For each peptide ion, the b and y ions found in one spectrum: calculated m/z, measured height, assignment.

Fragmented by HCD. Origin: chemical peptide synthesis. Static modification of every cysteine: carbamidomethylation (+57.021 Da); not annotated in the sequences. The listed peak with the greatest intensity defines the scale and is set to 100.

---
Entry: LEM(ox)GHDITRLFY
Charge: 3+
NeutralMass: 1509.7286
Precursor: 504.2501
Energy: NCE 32
mz: [182.0812,243.1339,329.1496,532.7798,535.2584,561.2905,598.3348,634.8082,699.3824,812.4665,927.4935,1121.5739]
intensity: [44,36,15,71,29,54,16,99,89,66,100,34]
assignment: ["y1","b2","y2","y8 2+","b9 2+","y9 2+","y4","y10 2+","y5","y6","y7","y9"]

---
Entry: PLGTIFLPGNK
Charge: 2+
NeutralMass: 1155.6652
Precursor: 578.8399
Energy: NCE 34
mz: [147.1128,211.1441,261.1557,415.2299,528.3140,675.3824,788.4665,946.5356,1059.6198]
intensity: [100,31,22,90,21,48,62,36,21]
assignment: ["y1","b2","y2","y4","y5","y6","y7","y9","y10"]

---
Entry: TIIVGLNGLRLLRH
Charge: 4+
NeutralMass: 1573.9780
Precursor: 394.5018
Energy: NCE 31
mz: [156.0768,215.1390,328.2231,432.7800,489.8014,546.3434,574.8542,575.8690,624.3884]
intensity: [38,29,8,18,52,7,100,16,49]
assignment: ["y1","b2","b3","y7 2+","y8 2+","y9 2+","y10 2+","b11 2+","y11 2+"]

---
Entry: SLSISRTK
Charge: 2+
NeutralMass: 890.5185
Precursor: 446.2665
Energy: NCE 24
mz: [147.1128,201.1234,248.1605,288.1554,302.6925,346.2085,373.2138,401.2395,402.7505,404.2616,488.2715,491.2936,604.3777,644.3726,691.4097,745.4203]
intensity: [11,33,1,9,1,35,1,1,7,1,1,21,16,1,100,2]
assignment: ["y1","b2","y2","b3","y5 2+","y6 2+","b7 2+","b4","y7 2+","y3","b5","y4","y5","b6","y6","b7"]

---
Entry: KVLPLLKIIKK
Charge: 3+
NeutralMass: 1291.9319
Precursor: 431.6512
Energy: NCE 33
mz: [147.1128,228.1707,275.2078,315.2391,341.2547,371.7811,388.2918,428.3231,438.3075,453.3310,476.8495,501.3759,533.3915,551.3915,582.9258,629.4709,664.4756,742.5549,792.5706,855.6390,952.6918]
intensity: [90,7,29,9,22,3,23,4,12,6,100,48,20,22,6,36,9,28,6,13,28]
assignment: ["y1","b2","y2","y5 2+","b3","y6 2+","y3","y7 2+","b4","b8 2+","y8 2+","y4","y9 2+","b5","y10 2+","y5","b6","y6","b7","y7","y8"]

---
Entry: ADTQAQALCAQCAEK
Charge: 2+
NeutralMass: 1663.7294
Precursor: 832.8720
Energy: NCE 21
mz: [147.1128,187.0713,276.1554,288.1190,347.1925,416.1776,487.2147,507.2232,589.7682,615.2733,625.2868,635.2817,686.3104,689.3161,706.3188,739.8400,797.3534,799.3945,866.3495,959.4251,979.4336,1030.4623,1050.4707,1158.5208,1178.5293,1249.5664,1318.5514,1389.5885,1518.6311]
intensity: [13,3,8,4,13,16,45,36,3,39,5,22,49,18,33,26,5,46,100,17,80,15,86,15,60,45,7,6,12]
assignment: ["y1","b2","y2","b3","y3","b4","b5","y4","y10 2+","b6","y11 2+","y5","b7","y12 2+","y6","y13 2+","y14 2+","b8","y7","b9","y8","b10","y9","b11","y10","y11","b12","b13","b14"]

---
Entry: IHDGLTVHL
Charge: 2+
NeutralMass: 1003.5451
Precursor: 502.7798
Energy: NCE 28
mz: [132.1019,251.1503,269.1608,366.1772,368.2292,423.1987,437.2325,446.2378,469.2769,536.2827,582.3610,637.3304,639.3824,736.3988,754.4094,873.4577,891.4683]
intensity: [1,41,34,9,4,1,22,100,4,3,1,4,12,16,45,1,3]
assignment: ["y1","b2","y2","b3","y3","b4","b8 2+","y8 2+","y4","b5","y5","b6","y6","b7","y7","b8","y8"]

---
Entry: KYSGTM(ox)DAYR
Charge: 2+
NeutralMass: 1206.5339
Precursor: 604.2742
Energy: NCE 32
mz: [175.1190,292.1656,409.2194,829.3509,916.3829,1079.4463]
intensity: [38,24,39,24,100,66]
assignment: ["y1","b2","y3","y7","y8","y9"]

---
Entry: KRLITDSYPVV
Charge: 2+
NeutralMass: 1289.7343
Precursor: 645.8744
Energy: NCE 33
mz: [118.0863,217.1547,285.2033,314.2074,364.2267,398.2874,407.7427,477.2708,489.2744,511.3715,537.8007,587.3350,612.4191,727.4461,814.4781,977.5414,1173.6626]
intensity: [7,15,3,100,2,1,5,4,16,7,29,11,2,29,19,86,4]
assignment: ["y1","y2","b2","y3","b6 2+","b3","b7 2+","y4","b8 2+","b4","b9 2+","b10 2+","b5","b6","b7","b8","b10"]

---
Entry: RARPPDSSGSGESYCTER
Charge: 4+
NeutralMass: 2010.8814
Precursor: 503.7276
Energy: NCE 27
mz: [175.1190,203.1082,228.1455,283.1236,304.1616,347.1932,364.6552,384.2466,399.8584,405.2092,408.1713,428.8691,434.2252,462.7359,483.2235,506.2520,534.7627,565.2399,599.2840,642.8000,693.3791,724.3317,728.3032,804.3470,815.3352,944.3778]
intensity: [5,1,1,11,5,7,14,1,2,32,6,6,1,7,1,24,55,85,100,80,1,19,21,1,17,1]
assignment: ["y1","y3 2+","b2","y4 2+","y2","b6 2+","y5 2+","b3","b12 3+","y3","y6 2+","b13 3+","b8 2+","b9 2+","b14 3+","b10 2+","b11 2+","y4","b12 2+","b13 2+","b6","b14 2+","y5","b15 2+","y6","y7"]